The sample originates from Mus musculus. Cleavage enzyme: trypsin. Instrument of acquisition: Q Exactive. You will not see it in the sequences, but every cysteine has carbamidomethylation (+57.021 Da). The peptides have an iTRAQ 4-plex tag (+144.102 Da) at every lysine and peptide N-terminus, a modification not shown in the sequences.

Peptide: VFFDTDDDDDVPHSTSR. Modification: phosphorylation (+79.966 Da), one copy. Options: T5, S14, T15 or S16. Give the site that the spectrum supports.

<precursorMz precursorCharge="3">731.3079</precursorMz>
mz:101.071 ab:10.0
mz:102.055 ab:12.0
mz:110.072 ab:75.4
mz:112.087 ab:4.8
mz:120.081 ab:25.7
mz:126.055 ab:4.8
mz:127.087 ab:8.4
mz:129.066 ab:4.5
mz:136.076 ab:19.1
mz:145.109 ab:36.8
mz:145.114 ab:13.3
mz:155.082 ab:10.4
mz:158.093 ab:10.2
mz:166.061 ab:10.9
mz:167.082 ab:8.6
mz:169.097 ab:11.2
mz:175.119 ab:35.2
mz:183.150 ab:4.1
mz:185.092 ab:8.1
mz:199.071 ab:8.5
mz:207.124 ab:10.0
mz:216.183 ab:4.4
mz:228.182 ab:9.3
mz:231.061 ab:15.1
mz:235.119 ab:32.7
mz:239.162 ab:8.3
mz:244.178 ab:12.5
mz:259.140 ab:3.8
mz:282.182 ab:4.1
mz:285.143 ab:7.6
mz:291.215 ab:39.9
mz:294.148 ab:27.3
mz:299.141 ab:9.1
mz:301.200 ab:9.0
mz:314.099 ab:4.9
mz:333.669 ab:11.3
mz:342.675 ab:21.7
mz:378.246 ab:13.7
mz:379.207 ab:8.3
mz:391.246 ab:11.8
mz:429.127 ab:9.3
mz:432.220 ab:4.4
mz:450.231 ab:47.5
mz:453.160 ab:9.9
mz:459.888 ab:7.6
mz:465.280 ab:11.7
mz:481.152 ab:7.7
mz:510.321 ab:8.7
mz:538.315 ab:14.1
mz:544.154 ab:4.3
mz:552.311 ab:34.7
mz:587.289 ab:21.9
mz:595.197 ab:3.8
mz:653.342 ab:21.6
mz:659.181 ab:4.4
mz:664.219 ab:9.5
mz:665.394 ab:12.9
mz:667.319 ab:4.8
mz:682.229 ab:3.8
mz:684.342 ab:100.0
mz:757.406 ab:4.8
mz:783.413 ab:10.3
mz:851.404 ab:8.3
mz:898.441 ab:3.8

The fragment evidence, y5^2+ at 294.148, y4 at 450.231 and y6 at 684.342, agrees with T5 but not with S14. Evidence: y5^2+ at 294.148, y4 at 450.231 and y6 at 684.342. Fits T5. Does not fit T15. Placement on T5 fits y5^2+ at 294.148, y4 at 450.231 and y6 at 684.342; placement on S16 does not. T5 is the modified position, so the peptide reads VFFDT[Phospho]DDDDDVPHSTSR.

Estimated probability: 90%
Peaks accounted for: 110.072 [imm. H] | 112.087 [imm. R-NH3] | 120.081 [imm. F] | 145.109 [intact tag] | 158.093 [y1-NH3] | 175.119 [y1] | 207.124 [int PH-CO] | 216.183 [a1] | 231.061 [int DD] | 235.119 [int PH] | 244.178 [b1] | 285.143 [y5-H2O^2+] | 294.148 [y5^2+] | 333.669 [y6-H2O^2+] | 342.675 [y6^2+] | 391.246 [b2] | 432.220 [y4-H2O] | 450.231 [y4] | 510.321 [a3] | 538.315 [b3] | 587.289 [y5] | 653.342 [b4] | 667.319 [y6-NH3] | 684.342 [y6] | 783.413 [y7] | 851.404 [b6-H3PO4] | 898.441 [y8]